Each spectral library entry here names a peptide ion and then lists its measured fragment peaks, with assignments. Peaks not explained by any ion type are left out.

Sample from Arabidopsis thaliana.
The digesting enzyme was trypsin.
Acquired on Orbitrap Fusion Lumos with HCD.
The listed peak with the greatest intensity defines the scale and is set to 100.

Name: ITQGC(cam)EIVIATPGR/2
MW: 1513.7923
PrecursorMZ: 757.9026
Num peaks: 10
197.128 20 b(2)-18
329.195 59 y(3)
430.242 24 y(4)
501.282 68 y(5)
614.363 67 y(6)
641.838 32 y(12)-18^2+
713.432 81 y(7)
826.518 55 y(8)
955.562 31 y(9)
1172.618 100 y(11)
Confidence: 99%

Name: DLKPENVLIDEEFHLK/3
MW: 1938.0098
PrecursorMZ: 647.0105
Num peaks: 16
110.072 32 immonium H
120.081 48 immonium F
129.103 100 y(1)-18
201.125 26 a(2)
515.765 19 y(8)^2+
544.327 30 y(4)
583.301 21 b(5)
673.369 25 y(5)
697.354 80 b(6)
779.396 29 b(7)-17
796.423 76 b(7)
802.417 32 y(6)
909.503 35 b(8)
917.438 93 y(7)
1030.520 57 y(8)
1143.622 33 y(9)
Confidence: 99%